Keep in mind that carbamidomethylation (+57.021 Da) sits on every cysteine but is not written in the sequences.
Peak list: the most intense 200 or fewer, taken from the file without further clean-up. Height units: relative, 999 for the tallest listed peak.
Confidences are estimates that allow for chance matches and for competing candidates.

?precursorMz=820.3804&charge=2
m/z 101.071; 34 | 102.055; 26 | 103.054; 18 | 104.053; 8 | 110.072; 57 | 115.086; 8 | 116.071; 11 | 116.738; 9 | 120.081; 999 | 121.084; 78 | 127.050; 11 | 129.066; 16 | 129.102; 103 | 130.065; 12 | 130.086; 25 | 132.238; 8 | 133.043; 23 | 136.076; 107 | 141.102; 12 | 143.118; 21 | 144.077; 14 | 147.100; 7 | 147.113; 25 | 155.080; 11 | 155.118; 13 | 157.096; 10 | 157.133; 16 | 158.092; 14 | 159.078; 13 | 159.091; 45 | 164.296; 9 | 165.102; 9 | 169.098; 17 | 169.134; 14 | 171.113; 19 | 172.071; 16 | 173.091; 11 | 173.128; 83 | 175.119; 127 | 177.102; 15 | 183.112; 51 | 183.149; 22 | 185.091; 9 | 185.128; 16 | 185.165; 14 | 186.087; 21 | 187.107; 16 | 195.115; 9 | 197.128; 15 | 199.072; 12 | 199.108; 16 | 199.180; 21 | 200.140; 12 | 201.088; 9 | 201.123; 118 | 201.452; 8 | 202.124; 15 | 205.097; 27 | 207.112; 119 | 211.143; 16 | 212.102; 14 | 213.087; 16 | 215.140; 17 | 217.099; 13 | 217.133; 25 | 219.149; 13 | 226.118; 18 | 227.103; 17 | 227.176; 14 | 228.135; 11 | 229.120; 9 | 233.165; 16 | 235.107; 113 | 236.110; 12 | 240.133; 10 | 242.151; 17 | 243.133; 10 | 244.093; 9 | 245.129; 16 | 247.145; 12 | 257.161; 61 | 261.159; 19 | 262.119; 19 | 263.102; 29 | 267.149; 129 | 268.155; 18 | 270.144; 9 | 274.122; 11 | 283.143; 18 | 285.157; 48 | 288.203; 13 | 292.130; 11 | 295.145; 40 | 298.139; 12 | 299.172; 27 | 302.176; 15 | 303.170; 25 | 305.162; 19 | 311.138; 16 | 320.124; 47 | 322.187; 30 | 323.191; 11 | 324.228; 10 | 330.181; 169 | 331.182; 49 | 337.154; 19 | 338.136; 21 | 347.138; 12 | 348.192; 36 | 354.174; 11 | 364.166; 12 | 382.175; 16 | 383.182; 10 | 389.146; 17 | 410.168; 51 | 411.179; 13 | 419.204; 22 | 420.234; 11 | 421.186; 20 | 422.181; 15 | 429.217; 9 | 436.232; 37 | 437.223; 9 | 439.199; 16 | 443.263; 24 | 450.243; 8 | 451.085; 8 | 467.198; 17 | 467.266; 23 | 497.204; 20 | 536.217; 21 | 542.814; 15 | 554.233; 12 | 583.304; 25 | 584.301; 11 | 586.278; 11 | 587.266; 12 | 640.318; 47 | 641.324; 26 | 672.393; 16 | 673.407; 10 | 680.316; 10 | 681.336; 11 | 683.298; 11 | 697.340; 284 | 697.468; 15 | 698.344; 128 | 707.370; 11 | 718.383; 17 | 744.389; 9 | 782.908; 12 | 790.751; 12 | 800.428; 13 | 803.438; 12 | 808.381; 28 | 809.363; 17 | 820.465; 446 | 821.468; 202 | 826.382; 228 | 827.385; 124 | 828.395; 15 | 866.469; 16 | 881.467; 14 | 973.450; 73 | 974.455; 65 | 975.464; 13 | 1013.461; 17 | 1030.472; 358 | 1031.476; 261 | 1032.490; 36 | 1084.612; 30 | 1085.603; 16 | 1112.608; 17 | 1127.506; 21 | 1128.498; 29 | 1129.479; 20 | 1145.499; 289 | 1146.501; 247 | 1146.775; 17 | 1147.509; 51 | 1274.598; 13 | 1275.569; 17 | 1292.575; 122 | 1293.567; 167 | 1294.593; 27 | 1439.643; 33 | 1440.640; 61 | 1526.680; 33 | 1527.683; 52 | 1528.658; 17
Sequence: ISFFDGFEGGFNFR
Confidence: firm, 99%
PTMs: none | Monoisotopic mass: 1638.7467 Da | Precursor error: -0.3 ppm | Explained intensity: 62% | Measured neutral mass: 1638.746 Da | Stretches of unproven order: none
Ions assigned: 102.055 immonium E, 120.081 immonium F, 121.084 immonium F iso1, 158.092 y1-NH3, 173.128 a2, 175.119 y1, 177.102 int(GF-CO), 183.112 b2-H2O, 201.123 b2, 202.124 b2 iso1, 205.097 int(GF), 207.112 int(SF-CO), 217.099 int(SF-H2O), 235.107 int(SF), 236.110 int(SF) iso1, 244.093 int(EGG), 262.119 int(FN), 263.102 int(FD), 267.149 int(FF-CO), 268.155 int(FF-CO) iso1, 295.145 int(FF), 305.162 y2-NH3, 320.124 int(FDG), 322.187 y2, 323.191 y2 iso1, 330.181 b3-H2O, 331.182 b3-H2O iso1, 348.192 b3, 364.166 int(SFF-H2O), 382.175 int(SFF), 410.168 int(FFD), 419.204 y3-NH3, 436.232 y3, 497.204 int(SFFD), 583.304 y4, 584.301 y4 iso1, 640.318 y5, 641.324 y5 iso1, 680.316 y6-NH3, 697.340 y6, 698.344 y6 iso1, 808.381 y7-H2O, 809.363 y7-NH3, 826.382 y7, 827.385 y7 iso1, 828.395 y7 iso2, 973.450 y8, 974.455 y8 iso1, 975.464 y8 iso2, 1030.472 y9, 1031.476 y9 iso1, 1145.499 y10, 1146.501 y10 iso1, 1147.509 y10 iso2, 1292.575 y11, 1439.643 y12, 1526.680 y13, 1527.683 y13 iso1

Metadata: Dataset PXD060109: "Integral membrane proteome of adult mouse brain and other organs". The origin of the sample is Mus musculus. The sample: genotype: wild type; material: lung; extract: integral membrane fraction (carbonate-extracted); time: adult. The peptides come from proteins digested with trypsin.